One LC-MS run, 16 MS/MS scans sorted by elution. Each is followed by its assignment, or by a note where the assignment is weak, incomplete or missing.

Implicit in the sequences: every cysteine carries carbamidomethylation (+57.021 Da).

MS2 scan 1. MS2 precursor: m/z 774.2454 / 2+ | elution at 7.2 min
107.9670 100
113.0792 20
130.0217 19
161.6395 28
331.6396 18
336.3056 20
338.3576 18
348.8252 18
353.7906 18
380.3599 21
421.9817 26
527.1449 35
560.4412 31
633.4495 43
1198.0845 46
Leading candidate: no reliable match

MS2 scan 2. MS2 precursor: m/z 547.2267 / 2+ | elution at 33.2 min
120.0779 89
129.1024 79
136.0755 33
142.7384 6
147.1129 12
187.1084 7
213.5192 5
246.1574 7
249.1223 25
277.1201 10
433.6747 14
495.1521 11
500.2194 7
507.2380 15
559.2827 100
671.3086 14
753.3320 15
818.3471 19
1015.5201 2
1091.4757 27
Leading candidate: FEM(+15.99)YSSGEK
Conf.: toss-up
Close rivals: none
Marked peaks: 120.0779 (immonium F), 129.1024 (y1-H2O), 136.0755 (immonium Y), 147.1129 (y1), 249.1223 (a2), 277.1201 (b2), 507.2380 (y5)

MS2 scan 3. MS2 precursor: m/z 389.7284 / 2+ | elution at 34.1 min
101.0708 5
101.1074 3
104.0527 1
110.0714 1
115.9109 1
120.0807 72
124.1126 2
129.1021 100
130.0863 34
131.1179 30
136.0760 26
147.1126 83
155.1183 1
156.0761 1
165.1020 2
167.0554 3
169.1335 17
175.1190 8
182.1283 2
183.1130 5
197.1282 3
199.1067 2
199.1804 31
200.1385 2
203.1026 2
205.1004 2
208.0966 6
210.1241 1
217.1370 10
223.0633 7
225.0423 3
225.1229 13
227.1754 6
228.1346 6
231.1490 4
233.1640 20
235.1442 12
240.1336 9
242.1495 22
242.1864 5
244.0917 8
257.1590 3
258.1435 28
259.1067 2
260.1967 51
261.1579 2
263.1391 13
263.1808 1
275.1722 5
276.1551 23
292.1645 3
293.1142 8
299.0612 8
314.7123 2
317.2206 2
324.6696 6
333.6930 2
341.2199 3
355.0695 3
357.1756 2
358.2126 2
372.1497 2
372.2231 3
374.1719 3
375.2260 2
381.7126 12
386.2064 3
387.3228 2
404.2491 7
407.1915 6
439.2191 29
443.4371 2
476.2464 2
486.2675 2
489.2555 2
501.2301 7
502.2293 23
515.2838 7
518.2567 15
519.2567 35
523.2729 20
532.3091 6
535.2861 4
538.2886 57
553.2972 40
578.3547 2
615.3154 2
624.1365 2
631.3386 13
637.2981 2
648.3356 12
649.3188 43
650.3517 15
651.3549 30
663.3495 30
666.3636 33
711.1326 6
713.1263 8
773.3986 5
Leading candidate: KVSM(+15.99)GLK
Conf.: toss-up
Close rivals: KLGGFEK [long shot]
Another sequence also explains some of the peaks.
Marked peaks for the first candidate: 101.1074 (a1), 104.0527 (immonium M), 129.1021 (y1-H2O), 130.0863 (y1-NH3), 147.1126 (y1), 242.1864 (y2-H2O), 260.1967 (y2), 317.2206 (y3), 502.2293 (b5-NH3), 519.2567 (b5), 615.3154 (b6-NH3), 650.3517 (y6)

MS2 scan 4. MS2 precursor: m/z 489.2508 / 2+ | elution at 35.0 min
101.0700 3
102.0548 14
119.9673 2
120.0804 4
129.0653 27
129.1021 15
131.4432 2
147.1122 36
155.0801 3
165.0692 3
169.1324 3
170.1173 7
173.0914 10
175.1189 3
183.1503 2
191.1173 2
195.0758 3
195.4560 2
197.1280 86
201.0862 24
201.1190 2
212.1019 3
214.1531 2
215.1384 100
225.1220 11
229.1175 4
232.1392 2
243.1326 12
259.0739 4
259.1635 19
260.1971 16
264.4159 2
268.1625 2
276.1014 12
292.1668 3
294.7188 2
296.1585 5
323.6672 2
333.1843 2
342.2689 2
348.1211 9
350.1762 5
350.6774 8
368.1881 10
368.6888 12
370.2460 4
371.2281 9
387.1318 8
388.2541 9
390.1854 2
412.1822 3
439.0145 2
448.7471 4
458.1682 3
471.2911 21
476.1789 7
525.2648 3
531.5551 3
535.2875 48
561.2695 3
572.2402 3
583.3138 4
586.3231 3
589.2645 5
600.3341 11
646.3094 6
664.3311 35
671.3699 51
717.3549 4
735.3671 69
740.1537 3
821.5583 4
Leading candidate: EIAEM(+15.99)QIK
Conf.: near certain
Close rivals: none
Marked peaks: 101.0700 (immonium Q), 102.0548 (a1), 129.1021 (y1-H2O), 147.1122 (y1), 173.0914 (int(AE-CO)), 201.0862 (int(AE)), 215.1384 (a2), 225.1220 (b2-H2O), 243.1326 (b2), 260.1971 (y2), 276.1014 (int(M(+15.99)Q)), 296.1585 (b3-H2O), 323.6672 (y5-H2O(2+)), 348.1211 (int(AEM(+15.99))), 368.1881 (y6(2+)), 370.2460 (y3-H2O), 371.2281 (y3-NH3), 388.2541 (y3), 471.2911 (y4-CH4SO), 476.1789 (int(AEM(+15.99)Q)), 535.2875 (y4), 572.2402 (b5-H2O), 600.3341 (y5-CH4SO), 664.3311 (y5), 671.3699 (y6-CH4SO), 717.3549 (y6-H2O), 735.3671 (y6)

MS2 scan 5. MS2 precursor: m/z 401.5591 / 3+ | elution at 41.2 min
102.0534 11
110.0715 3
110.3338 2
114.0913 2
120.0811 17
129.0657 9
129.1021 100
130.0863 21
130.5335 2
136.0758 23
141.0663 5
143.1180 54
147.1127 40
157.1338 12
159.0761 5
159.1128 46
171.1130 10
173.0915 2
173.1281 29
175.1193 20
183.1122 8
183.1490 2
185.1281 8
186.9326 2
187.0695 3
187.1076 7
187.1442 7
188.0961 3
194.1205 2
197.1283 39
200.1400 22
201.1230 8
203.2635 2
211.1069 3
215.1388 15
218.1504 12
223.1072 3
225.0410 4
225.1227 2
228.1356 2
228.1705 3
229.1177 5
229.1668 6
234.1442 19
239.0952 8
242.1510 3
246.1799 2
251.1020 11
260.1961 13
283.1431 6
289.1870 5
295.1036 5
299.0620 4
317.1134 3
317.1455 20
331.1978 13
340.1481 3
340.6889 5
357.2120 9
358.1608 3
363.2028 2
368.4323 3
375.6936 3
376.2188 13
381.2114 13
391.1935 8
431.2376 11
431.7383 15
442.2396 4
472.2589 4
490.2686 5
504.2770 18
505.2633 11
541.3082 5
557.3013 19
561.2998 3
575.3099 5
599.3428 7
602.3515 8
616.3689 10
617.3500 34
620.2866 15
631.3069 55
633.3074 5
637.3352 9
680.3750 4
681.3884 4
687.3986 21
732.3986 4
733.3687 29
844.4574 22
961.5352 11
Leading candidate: EIVKLDESAAK
Conf.: near certain
Close rivals: none
Marked peaks: 102.0534 (a1), 129.1021 (y1-H2O), 130.0863 (y1-NH3), 147.1127 (y1), 200.1400 (y2-H2O), 201.1230 (y2-NH3), 215.1388 (a2), 218.1504 (y2), 225.1227 (b2-H2O), 289.1870 (y3), 340.1481 (int(LDE-H2O)), 357.2120 (int(KLD)), 358.1608 (int(LDE)), 376.2188 (y4), 431.2376 (y8(2+)), 472.2589 (y9-NH3(2+)), 505.2633 (y5), 620.2866 (y6), 681.3884 (b6-NH3), 733.3687 (y7)

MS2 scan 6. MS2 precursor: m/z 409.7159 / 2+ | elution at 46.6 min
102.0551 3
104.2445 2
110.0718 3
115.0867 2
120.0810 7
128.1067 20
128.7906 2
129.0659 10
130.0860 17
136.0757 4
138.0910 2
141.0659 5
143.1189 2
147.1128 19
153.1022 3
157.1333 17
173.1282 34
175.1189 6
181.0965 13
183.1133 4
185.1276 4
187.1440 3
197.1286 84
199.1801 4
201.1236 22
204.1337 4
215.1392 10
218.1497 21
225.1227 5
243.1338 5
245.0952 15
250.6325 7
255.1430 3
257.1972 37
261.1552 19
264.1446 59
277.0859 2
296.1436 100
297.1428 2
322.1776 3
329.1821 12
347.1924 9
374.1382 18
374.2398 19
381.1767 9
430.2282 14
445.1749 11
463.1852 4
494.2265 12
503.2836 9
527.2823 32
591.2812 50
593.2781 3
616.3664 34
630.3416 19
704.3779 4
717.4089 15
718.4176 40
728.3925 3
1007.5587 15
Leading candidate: DSLEINK
Conf.: very likely
Close rivals: none
Marked peaks: 102.0551 (immonium E), 130.0860 (y1-NH3), 147.1128 (y1), 261.1552 (y2), 374.2398 (y3), 503.2836 (y4), 616.3664 (y5)

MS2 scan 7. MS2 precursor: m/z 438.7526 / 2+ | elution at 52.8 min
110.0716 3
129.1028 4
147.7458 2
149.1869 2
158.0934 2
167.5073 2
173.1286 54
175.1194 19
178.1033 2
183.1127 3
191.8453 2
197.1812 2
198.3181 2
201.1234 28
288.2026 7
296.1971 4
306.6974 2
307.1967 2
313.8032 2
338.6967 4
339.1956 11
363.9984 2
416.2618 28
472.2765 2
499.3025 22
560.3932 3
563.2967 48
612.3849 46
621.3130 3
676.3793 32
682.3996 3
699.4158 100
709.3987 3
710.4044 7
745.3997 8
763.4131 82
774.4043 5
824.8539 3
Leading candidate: ISLM(+15.99)QLR
Conf.: near certain
Close rivals: none
Marked peaks: 158.0934 (y1-NH3), 173.1286 (a2), 175.1194 (y1), 183.1127 (b2-H2O), 201.1234 (b2), 288.2026 (y2), 296.1971 (b3-H2O), 306.6974 (y5-CH4SO(2+)), 338.6967 (y5(2+)), 416.2618 (y3), 499.3025 (y4-CH4SO), 563.2967 (y4), 612.3849 (y5-CH4SO), 676.3793 (y5), 699.4158 (y6-CH4SO), 745.3997 (y6-H2O), 763.4131 (y6)

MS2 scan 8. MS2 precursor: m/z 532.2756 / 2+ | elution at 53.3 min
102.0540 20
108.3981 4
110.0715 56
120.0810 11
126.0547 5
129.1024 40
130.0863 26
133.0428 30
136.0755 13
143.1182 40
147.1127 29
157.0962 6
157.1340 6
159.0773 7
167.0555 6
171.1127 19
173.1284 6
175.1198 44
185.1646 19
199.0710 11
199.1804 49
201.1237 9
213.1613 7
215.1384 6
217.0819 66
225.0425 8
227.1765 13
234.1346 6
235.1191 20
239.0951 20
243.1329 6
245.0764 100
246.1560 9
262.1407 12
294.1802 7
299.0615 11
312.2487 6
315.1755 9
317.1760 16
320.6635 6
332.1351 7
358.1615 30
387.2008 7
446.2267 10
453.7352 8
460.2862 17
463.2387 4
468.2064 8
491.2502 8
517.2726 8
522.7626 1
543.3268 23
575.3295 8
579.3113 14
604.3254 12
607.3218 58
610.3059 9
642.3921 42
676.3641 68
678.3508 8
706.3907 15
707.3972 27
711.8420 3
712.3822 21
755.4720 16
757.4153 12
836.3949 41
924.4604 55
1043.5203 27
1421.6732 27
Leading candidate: DELVM(+15.99)TIAR
Conf.: very likely
Close rivals: none
Marked peaks: 102.0540 (immonium E), 175.1198 (y1), 217.0819 (a2), 245.0764 (b2), 246.1560 (y2), 358.1615 (b3), 460.2862 (y4), 543.3268 (y5-CH4SO), 607.3218 (y5), 642.3921 (y6-CH4SO), 706.3907 (y6), 755.4720 (y7-CH4SO)

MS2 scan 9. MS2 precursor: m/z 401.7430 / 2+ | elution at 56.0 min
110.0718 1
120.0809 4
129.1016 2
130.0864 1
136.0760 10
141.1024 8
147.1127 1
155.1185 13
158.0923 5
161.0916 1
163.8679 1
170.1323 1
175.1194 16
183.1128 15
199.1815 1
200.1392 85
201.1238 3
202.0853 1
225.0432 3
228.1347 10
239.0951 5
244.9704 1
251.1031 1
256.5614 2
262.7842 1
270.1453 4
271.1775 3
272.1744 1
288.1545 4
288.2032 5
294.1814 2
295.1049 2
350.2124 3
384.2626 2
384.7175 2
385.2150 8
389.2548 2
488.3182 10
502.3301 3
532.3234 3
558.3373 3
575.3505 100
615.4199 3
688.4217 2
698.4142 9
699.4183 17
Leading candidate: NISSLLR
Conf.: likely
Close rivals: none
Marked peaks: 158.0923 (y1-NH3), 175.1194 (y1), 183.1128 (int(IS-H2O)), 200.1392 (a2), 201.1238 (int(IS)), 228.1347 (b2), 270.1453 (int(ISS-H2O)), 271.1775 (y2-NH3), 288.1545 (int(ISS)), 288.2032 (y2), 384.2626 (y3-NH3), 488.3182 (y4), 575.3505 (y5)

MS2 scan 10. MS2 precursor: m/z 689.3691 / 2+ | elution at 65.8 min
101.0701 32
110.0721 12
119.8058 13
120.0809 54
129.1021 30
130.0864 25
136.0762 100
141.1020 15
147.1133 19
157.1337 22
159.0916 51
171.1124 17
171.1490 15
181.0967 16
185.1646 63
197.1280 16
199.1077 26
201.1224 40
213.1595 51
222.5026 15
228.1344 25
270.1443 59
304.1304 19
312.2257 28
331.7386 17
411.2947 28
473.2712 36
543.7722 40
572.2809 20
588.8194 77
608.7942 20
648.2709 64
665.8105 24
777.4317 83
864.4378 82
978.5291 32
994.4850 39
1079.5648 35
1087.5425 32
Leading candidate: no peptide assigned

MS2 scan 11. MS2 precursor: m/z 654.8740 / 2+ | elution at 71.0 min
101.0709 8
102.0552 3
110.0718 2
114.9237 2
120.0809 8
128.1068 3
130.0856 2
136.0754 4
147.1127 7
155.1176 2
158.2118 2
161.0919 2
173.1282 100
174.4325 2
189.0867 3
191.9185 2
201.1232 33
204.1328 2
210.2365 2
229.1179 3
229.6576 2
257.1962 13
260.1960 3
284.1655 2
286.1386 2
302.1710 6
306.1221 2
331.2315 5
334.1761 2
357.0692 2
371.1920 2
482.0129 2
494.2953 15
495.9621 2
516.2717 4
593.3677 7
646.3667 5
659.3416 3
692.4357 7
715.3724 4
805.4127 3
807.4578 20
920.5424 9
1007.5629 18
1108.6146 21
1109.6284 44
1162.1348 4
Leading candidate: unknown

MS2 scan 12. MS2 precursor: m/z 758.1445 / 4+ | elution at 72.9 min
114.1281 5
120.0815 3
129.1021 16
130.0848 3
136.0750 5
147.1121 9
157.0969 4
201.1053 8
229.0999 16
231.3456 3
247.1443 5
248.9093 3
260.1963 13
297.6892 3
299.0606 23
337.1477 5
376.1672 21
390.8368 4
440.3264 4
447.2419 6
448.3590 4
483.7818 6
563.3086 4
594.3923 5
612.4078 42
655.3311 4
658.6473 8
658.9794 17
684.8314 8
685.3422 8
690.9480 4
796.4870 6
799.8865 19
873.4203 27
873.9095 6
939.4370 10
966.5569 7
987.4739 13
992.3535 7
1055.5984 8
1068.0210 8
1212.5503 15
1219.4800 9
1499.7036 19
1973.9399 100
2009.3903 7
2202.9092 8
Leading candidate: no reliable match

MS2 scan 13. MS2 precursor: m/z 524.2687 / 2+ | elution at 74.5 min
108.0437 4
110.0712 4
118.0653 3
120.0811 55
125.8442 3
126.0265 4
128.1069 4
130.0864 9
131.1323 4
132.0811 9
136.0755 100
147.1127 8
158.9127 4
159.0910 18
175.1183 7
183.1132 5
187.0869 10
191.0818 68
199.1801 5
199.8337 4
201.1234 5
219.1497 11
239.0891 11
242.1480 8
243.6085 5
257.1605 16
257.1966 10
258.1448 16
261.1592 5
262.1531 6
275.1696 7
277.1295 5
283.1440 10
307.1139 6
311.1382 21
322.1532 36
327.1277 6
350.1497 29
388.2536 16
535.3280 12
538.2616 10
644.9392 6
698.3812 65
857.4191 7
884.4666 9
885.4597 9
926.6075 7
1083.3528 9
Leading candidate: unknown

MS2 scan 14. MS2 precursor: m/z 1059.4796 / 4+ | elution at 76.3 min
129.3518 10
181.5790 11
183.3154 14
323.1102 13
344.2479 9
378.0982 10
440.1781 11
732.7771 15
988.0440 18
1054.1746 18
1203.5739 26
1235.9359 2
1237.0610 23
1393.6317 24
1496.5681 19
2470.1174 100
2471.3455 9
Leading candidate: unknown

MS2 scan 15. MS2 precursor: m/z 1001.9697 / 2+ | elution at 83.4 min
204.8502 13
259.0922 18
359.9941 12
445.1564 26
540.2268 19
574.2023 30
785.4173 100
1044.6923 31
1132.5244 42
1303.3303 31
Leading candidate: DEAEEILAEAM(+15.99)PALEEAR
Conf.: toss-up
Close rivals: none
Marked peaks: 259.0922 (int(EE)), 445.1564 (b4), 574.2023 (b5), 785.4173 (y7), 1132.5244 (y10)

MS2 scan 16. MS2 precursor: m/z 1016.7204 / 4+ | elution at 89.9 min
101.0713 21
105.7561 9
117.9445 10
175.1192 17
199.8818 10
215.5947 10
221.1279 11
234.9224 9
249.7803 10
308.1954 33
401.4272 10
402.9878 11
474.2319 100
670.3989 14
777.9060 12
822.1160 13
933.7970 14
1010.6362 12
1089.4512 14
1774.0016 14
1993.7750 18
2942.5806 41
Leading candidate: no confident match

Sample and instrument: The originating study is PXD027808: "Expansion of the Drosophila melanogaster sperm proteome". Material from Drosophila melanogaster was analysed. Experimental condition: strain: w1118; material: sperm from seminal vesicles; time: 7 days old; medium: cornmeal medium. Protease used: trypsin. What were the spectra measured on? Q Exactive.